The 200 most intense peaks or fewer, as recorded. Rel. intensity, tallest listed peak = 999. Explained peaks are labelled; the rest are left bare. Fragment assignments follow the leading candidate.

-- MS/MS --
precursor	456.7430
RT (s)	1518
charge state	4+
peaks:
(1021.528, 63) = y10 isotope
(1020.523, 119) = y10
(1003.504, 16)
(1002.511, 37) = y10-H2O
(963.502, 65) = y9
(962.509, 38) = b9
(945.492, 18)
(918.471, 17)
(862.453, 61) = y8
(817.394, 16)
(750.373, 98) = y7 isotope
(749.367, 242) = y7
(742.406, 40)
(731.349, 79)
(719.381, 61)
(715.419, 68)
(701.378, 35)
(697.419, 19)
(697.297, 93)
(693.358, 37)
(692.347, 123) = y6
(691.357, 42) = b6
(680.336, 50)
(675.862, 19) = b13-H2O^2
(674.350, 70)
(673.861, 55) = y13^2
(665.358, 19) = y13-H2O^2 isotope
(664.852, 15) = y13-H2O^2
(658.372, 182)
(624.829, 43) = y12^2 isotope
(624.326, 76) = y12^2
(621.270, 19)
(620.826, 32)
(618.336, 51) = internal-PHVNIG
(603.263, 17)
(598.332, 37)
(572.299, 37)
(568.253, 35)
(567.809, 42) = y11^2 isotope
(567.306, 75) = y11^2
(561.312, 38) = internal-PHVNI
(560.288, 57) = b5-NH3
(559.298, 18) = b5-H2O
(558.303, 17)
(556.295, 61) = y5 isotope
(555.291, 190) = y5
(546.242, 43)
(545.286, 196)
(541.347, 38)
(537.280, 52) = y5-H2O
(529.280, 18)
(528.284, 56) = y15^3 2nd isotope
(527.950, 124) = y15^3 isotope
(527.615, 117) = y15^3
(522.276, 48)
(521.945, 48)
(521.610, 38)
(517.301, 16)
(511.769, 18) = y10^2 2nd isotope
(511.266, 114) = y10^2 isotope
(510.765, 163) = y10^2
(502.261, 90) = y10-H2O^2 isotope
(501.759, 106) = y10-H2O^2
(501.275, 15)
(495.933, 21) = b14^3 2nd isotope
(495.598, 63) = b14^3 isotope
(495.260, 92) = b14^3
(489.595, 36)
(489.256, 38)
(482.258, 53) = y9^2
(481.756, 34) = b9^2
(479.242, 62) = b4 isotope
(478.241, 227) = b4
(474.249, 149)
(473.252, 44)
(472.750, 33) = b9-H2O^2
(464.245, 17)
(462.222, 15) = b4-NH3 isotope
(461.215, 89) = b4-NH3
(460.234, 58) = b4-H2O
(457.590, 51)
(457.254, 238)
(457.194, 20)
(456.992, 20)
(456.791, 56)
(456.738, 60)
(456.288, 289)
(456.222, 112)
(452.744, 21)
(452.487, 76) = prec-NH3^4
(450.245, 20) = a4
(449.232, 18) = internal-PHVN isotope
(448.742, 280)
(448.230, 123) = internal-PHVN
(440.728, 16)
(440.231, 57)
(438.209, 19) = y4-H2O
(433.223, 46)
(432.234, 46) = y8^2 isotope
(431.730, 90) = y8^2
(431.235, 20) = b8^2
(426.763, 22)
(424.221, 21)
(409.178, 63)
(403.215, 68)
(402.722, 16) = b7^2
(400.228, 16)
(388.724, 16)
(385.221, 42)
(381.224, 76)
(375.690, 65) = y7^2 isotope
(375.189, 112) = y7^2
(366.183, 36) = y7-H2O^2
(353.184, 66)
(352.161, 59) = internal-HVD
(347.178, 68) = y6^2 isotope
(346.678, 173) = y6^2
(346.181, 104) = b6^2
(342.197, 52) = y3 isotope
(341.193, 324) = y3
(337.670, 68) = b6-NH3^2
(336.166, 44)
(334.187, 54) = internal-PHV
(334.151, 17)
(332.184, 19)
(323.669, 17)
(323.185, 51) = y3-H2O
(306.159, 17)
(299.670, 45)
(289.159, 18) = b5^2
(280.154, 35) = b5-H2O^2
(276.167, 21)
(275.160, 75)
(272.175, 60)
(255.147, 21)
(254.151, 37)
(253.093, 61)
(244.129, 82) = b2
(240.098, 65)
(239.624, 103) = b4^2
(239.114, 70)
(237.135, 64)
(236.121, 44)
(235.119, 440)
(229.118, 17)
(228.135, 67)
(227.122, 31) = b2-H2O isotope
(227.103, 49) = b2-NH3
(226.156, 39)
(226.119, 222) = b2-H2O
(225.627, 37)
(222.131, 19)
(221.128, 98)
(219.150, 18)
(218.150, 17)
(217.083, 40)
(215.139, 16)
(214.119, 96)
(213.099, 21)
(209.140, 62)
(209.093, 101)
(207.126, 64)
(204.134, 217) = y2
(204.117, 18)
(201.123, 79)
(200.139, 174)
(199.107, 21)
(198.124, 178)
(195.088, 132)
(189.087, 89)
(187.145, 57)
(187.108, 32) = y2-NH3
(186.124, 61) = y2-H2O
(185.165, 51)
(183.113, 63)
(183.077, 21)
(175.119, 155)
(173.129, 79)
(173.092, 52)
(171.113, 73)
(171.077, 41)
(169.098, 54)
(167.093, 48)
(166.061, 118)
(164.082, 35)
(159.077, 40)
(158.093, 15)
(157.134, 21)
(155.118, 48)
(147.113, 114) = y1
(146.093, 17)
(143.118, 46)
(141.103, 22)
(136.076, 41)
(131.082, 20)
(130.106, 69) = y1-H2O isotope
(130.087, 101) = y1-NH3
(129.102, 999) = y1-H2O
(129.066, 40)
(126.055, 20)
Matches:
1) N(deam)KPHVNIGTIGHVDHGK (prob. 85%)
2) other (prob. 15%)
Calculated monoisotopic mass: 1822.9438 Da | Precursor mass error: -0.5 ppm | Backbone bonds with an ion: 13 of 16 | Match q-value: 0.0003 | Neutral mass: 1822.943 Da

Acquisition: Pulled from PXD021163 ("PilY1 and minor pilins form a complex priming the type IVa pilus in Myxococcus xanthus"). The sample under study is from Myxococcus xanthus DK 1622. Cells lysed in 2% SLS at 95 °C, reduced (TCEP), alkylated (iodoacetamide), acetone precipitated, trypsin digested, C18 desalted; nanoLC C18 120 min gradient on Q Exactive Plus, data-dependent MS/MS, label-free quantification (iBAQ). Recorded for this sample: strain: DK1622 derivative. Protease used: trypsin.